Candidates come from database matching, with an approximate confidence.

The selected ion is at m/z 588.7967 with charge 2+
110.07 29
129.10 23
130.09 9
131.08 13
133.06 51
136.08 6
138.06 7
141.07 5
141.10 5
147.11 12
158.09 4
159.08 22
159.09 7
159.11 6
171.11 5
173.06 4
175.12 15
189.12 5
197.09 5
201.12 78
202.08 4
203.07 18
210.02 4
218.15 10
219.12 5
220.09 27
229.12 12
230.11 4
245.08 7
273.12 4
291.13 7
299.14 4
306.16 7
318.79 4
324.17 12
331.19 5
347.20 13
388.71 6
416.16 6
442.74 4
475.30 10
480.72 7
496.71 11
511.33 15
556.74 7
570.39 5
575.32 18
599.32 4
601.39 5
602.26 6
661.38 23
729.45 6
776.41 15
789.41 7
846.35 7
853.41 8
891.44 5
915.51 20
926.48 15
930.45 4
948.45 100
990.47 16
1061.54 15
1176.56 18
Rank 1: SVHYDPM(+15.99)IAK - likely, 75%; or SVHYDP(+15.99)MIAK - long shot, 15%
Protein match: Methylcrotonoyl-CoA carboxylase subunit alpha, mitochondrial (MCCC1, Q96RQ3)
Observed mass: 1175.579 Da
Labelled peaks for the leading candidate: 201.12 = y2-NH3, 110.07 = imm H, 129.10 = y1-H2O, 575.32 = y5, 990.47 = y8, 511.33 = y5-CH4SO, 926.48 = y8-CH4SO, 324.17 = b3, 147.11 = y1, 218.15 = y2, 130.09 = y1-NH3, 853.41 = y7, 846.35 = b7, 789.41 = y7-CH4SO, 306.16 = b3-H2O, 416.16 = HYD internal, 136.08 = imm Y, 602.26 = b5, 159.11 = a2

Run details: The analysed material came from Homo sapiens. Experimental condition: strain: HEK293T; material: cell lysate pulldown; extract: neutravidin affinity pulldown. The protease here was trypsin. Spectra from Orbitrap Exploris 480. Peaks come from MaxQuant's processed lists, in which most multiply charged fragments are given as 1+.